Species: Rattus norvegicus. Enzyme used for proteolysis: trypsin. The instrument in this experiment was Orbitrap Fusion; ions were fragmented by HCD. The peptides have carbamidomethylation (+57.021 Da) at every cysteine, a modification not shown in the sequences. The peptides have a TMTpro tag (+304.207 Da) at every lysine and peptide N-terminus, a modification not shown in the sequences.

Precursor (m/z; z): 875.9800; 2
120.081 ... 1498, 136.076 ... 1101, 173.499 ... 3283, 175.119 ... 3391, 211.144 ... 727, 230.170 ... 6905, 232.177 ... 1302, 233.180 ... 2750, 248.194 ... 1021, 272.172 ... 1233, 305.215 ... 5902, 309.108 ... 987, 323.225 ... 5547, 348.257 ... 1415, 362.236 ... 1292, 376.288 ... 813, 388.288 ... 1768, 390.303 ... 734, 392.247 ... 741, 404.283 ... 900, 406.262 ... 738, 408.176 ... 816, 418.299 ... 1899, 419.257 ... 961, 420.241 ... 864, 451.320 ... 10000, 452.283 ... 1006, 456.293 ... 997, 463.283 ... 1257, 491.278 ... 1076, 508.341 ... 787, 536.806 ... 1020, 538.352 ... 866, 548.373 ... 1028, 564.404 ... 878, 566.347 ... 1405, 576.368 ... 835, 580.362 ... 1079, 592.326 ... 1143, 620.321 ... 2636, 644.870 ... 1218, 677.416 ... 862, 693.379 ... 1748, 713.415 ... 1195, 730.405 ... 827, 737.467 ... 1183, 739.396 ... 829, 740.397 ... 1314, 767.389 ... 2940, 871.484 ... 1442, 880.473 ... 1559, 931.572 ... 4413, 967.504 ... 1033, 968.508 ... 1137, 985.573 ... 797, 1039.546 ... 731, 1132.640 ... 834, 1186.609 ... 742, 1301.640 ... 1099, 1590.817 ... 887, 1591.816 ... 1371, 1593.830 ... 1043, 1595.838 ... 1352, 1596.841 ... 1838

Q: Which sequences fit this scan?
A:
#1 GEEFLSAFDK, probability 0.99

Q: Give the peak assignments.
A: 451.320 = y1, 566.347 = y2, 713.415 = y3, 871.484 = y5, 362.236 = b1, 491.278 = b2, 620.321 = b3, 767.389 = b4, 880.473 = b5, 967.504 = b6, 463.283 = a2, 592.326 = a3, 739.396 = a4, 120.081 = imm. F, 305.215 = whole tag, 968.508 = b6 M+1

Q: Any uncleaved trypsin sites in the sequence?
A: No site was missed.

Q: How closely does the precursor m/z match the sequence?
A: By calculation the m/z is 875.9790, which means an error of +1.1 ppm.

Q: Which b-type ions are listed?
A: b1, b2, b3, b4, b5 and b6.

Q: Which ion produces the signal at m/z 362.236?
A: For m/z 362.236, the assignment is b1: the first residue (G), charge 1+.